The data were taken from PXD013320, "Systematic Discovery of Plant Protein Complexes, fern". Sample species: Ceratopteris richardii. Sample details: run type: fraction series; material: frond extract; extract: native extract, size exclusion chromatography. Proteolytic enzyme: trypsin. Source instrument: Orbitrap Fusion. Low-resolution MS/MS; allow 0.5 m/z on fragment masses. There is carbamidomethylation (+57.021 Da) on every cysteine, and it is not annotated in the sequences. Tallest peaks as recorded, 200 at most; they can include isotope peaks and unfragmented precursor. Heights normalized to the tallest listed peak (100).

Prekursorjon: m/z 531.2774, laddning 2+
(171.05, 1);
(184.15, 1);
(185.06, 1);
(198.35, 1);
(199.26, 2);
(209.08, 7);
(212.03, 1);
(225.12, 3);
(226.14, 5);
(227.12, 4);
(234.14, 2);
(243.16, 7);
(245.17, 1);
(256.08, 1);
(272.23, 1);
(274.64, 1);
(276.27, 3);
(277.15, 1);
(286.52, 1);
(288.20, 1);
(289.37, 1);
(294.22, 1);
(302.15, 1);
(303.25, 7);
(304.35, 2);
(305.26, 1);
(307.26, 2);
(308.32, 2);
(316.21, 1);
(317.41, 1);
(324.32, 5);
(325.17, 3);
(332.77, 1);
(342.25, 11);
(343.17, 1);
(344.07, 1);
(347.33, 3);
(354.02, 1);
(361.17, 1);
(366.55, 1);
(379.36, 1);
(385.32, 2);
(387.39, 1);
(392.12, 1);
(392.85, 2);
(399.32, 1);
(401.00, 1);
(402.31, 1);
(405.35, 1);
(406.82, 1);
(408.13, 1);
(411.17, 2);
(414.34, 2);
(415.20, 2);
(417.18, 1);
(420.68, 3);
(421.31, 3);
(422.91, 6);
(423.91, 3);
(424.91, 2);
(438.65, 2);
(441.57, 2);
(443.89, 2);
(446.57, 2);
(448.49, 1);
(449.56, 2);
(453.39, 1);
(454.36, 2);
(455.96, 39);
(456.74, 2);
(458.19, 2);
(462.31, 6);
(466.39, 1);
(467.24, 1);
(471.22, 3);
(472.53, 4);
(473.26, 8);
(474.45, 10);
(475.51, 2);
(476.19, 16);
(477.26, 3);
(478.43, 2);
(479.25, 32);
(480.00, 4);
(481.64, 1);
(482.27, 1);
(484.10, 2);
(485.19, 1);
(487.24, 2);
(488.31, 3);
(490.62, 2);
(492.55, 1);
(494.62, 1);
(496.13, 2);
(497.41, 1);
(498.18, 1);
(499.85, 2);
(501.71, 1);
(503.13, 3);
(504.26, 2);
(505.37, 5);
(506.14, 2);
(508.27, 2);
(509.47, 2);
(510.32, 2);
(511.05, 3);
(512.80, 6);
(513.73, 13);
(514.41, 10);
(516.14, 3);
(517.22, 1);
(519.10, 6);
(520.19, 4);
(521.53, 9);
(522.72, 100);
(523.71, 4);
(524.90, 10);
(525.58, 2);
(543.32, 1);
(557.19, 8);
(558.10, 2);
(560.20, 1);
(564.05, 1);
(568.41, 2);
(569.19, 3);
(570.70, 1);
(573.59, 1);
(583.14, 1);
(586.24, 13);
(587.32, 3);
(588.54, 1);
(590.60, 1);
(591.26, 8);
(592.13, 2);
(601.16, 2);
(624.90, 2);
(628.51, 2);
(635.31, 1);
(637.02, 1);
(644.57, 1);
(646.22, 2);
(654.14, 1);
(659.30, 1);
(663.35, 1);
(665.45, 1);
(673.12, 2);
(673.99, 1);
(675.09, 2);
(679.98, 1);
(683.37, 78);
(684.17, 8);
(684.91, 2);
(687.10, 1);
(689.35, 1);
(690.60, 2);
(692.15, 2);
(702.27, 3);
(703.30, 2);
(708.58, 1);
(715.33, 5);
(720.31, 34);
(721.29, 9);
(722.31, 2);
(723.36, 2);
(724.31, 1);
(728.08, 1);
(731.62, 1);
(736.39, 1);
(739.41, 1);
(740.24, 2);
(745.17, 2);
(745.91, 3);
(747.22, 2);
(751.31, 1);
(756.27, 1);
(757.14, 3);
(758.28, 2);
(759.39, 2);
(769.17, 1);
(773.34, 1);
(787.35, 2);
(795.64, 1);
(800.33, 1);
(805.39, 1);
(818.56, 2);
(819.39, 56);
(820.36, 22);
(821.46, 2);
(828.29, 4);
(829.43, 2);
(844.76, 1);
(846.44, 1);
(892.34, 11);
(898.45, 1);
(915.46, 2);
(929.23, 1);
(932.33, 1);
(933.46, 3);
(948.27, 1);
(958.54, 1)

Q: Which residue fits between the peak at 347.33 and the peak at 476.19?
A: Peak-to-peak difference 128.86; matches glutamate (E), residue mass 129.04.

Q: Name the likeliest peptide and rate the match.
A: NKVEDELSK (confidence 99%)

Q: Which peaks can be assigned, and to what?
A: b2-18 (225.12) | b2-17 (226.14) | y2 (234.14) | b2 (243.16) | b3 (342.25) | y3 (347.33) | b4 (471.22) | y8^2 (474.45) | y4 (476.19) | y4 M+1 (477.26) | precursor-18^2 (522.72) | b5-17 (569.19) | b5 (586.24) | b5 M+1 (587.32) | y5 (591.26) | y5 M+1 (592.13) | y6-18 (702.27) | b6 (715.33) | y6 (720.31) | y6 M+1 (721.29) | y7 (819.39) | y7 M+1 (820.36) | b7 (828.29) | b7 M+1 (829.43) | b8 (915.46)

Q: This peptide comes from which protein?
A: 14-3-3 domain-containing protein (KP509_22G004100, A0A8T2S5G4), residues 90 to 98.